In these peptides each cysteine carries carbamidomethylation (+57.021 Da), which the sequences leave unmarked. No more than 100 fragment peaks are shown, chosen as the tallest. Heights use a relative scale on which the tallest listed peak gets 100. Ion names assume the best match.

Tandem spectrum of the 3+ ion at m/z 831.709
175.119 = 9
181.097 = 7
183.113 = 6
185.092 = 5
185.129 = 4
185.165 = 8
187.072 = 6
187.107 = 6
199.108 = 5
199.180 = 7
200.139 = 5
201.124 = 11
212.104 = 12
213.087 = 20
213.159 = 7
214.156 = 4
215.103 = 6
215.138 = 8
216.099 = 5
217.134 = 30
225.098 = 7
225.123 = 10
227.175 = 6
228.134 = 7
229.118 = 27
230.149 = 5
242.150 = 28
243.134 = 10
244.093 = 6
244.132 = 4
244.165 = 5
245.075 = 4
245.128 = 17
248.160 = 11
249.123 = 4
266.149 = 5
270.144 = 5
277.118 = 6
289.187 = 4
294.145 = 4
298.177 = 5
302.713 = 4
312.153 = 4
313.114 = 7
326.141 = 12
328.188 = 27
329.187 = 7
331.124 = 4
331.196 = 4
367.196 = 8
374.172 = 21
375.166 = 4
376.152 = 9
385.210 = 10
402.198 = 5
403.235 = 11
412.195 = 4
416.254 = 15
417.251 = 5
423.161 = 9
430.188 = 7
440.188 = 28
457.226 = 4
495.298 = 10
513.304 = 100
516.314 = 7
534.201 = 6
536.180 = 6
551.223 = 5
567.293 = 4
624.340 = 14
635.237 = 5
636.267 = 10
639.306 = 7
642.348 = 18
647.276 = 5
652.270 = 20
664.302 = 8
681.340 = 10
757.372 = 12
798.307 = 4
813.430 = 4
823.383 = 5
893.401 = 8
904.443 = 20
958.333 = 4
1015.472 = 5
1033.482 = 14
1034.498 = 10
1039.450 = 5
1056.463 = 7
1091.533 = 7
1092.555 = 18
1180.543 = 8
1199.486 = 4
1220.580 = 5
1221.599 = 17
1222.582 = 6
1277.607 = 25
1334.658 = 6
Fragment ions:
y2 +TK	248.16
y4 +PA	416.25
y5 +P	513.30
y6 +E	642.35
y7 +D	757.37
y8 +F	904.44
y9 +E	1033.48
y10 +F	1180.54
y11 +P	1277.61
y11 2+	639.31
b2 +IQ	242.15
b5 +PNN	567.29
b6 +N	681.34
b8 +PD	893.40
b9 +Y	1056.46
y2-H2O	230.15
y5-H2O	495.30
y6-H2O	624.34
y9-H2O	1015.47
b2-NH3	225.12
b6-NH3	664.30
b9-NH3	1039.45
b10-NH3	1199.49
a2	214.16
int(PPA)	266.15
int(PAT)	270.14
int(PPAT)	367.20
int(PFE)	374.17
int(PDY)	376.15
int(PNNN)	440.19
int(CPFE)	534.20
int(PDYC)	536.18
int(PFEFD)	636.27
int(PNNNPD)	652.27
Matches:
1. IQPNNNPDYCPFEFDEPPATK (confidence 0.99)
Modified residues: only the fixed ones | Calculated mass: 2492.0954 Da | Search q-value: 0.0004 | From protein: Beta-hexosaminidase A (hex-1, Q22492) | Protein positions: 532-552 | Taxon: Caenorhabditis elegans | Measured neutral mass: 2492.105 Da

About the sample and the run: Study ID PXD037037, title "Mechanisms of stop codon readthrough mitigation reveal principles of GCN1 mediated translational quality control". Species in the dataset: Caenorhabditis elegans and Homo sapiens. Digestion enzyme: trypsin. Instrument: Q Exactive HF, HCD.